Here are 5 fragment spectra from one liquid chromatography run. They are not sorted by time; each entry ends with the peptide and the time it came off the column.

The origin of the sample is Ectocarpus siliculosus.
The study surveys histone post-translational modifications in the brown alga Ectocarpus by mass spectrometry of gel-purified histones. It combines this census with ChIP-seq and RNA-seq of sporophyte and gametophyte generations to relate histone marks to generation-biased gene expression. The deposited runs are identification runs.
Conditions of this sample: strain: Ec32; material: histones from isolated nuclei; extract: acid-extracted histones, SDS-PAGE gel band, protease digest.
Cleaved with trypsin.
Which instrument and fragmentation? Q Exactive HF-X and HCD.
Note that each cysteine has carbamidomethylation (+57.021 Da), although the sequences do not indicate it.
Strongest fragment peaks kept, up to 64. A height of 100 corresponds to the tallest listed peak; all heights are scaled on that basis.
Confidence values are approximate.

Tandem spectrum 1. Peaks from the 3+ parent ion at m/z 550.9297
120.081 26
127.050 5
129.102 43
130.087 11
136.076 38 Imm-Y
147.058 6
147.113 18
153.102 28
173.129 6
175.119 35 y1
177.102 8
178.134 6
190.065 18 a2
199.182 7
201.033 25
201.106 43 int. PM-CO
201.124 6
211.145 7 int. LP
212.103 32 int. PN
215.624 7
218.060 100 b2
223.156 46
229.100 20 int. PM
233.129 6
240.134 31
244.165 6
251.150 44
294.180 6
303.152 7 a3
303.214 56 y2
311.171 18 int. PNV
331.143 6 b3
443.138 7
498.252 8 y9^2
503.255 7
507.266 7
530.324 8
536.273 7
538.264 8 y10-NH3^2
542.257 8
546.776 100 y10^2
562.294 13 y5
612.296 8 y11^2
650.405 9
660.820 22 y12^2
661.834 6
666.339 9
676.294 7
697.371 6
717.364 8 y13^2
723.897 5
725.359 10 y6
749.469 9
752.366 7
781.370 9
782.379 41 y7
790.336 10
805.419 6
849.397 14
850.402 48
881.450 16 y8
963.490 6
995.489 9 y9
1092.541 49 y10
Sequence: GCLPMPNVGYGSDKR [99%]
Retention time: 48.0 min

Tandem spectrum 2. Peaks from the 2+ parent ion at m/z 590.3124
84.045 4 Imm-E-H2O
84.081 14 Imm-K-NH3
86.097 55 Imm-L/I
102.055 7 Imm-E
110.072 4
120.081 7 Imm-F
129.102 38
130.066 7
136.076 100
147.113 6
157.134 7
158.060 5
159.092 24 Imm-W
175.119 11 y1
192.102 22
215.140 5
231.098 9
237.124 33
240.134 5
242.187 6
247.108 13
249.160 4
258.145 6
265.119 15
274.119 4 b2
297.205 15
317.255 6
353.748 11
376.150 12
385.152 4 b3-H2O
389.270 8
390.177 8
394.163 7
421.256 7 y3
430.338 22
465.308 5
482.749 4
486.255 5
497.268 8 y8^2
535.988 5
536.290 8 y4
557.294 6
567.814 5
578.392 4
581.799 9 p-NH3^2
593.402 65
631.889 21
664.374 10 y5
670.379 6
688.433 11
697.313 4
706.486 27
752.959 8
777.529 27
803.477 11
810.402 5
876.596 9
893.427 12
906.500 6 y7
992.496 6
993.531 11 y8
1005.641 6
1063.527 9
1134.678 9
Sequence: WSELKDFVR [99%]
Retention time: 52.0 min

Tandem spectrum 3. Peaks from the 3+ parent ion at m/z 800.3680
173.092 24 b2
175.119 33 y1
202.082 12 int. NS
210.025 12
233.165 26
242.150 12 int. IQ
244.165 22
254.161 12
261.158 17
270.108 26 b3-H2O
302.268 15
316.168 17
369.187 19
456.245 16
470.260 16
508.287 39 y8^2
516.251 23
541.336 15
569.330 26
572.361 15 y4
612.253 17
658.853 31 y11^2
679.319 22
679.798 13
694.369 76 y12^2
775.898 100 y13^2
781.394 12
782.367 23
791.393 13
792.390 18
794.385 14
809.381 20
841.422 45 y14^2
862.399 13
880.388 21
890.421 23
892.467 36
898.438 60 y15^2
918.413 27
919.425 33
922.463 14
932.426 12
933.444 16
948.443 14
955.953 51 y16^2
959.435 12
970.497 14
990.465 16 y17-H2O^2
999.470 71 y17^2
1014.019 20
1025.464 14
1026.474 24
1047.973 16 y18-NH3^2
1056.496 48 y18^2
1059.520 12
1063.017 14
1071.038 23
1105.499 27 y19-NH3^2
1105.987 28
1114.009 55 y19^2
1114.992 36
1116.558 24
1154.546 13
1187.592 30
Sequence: ATDNSDNMYASVDQVTDRIQR [99%]
Retention time: 58.4 min

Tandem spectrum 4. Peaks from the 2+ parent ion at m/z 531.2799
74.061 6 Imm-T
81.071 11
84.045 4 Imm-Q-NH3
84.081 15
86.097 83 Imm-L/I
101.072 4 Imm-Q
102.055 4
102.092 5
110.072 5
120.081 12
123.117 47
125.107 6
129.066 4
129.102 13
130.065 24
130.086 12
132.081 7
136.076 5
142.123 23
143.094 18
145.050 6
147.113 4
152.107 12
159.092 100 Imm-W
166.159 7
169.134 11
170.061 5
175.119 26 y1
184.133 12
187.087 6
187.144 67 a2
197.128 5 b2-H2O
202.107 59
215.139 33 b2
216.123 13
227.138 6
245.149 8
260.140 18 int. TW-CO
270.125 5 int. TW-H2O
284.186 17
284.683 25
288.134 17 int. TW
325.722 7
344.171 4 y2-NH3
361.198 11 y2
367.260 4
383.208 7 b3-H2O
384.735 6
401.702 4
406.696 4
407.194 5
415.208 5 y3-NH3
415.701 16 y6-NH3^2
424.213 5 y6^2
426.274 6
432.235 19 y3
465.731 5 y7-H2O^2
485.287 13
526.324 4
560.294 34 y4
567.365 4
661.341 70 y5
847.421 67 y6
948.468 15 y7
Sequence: LTWTQAWR [99%]
Retention time: 59.2 min

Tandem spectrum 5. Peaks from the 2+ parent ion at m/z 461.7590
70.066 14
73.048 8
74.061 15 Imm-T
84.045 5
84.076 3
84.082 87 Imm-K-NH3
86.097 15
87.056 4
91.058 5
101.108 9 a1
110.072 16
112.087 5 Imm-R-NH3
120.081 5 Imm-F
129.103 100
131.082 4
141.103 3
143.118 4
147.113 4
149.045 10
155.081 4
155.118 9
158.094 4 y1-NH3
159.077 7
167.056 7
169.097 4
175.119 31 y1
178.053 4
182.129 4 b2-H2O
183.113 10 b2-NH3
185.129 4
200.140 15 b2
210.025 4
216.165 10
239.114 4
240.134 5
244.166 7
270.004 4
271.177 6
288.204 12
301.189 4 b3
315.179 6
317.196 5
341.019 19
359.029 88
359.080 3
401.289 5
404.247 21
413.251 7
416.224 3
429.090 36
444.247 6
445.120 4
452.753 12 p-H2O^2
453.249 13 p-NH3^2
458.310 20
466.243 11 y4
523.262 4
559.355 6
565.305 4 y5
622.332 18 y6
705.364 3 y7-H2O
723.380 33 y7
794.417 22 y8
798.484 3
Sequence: KATGVSGFR [99%]
Another precursor seems to contribute: RGTM(+15.99)TNTHKPAATGIIR/4 at m/z 461.00, with y2 288.204, b3 315.179, y3 401.289, y4 458.310, y5 559.355, y8 798.484
Retention time: 21.7 min